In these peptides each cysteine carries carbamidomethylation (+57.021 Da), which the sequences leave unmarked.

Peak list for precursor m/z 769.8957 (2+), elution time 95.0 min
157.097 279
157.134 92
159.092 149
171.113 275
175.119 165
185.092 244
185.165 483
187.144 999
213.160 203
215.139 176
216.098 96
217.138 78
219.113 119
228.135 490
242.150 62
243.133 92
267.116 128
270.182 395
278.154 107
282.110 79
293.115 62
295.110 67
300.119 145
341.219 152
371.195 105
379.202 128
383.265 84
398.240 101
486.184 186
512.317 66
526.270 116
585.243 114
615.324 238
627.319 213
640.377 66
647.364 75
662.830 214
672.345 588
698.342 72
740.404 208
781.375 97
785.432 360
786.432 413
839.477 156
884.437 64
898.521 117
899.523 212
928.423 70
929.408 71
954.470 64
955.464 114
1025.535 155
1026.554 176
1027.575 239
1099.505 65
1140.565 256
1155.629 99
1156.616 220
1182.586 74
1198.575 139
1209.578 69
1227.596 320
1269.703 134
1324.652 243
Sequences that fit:
1. TIPSDGEVLTFTMK (high)
Chemical formula: C68H111N15O23S
Cleavages seen: 10 of 13
Source protein: Mitochondrial aldehyde dehydrogenase (692889, Q2F5Y9)
Termini: one end was not made by the enzyme
Residues whose order the peaks leave open: T1-I2, G6-E7, M13-K14
Fragment matches:
- a2+, 187.144
- b2+, 215.139
- y2+, 278.154
- internal-PSD-H2O, 282.110
- internal-PSD, 300.119
- y3+, 379.202
- internal-PSDGE, 486.184
- y4+, 526.270
- y5+, 627.319
- y12++, 662.830
- y6+, 740.404
- b8-H2O+, 781.375
- y7+, 839.477
- y9+, 1025.535
- y10+, 1140.565
- y11-H2O+, 1209.578
- y11+, 1227.596
- y12+, 1324.652

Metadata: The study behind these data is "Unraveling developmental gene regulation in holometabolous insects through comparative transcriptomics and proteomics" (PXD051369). Taxonomy: Bombyx mori. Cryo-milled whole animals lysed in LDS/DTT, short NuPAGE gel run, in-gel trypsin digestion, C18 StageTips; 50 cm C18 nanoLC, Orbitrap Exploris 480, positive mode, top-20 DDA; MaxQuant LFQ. Conditions of this sample: material: whole animal; time: egg, freshly laid (white); stage: egg. The peptides come from proteins digested with trypsin. Mass spectrometer: Orbitrap Exploris 480. Fragmentation method: HCD.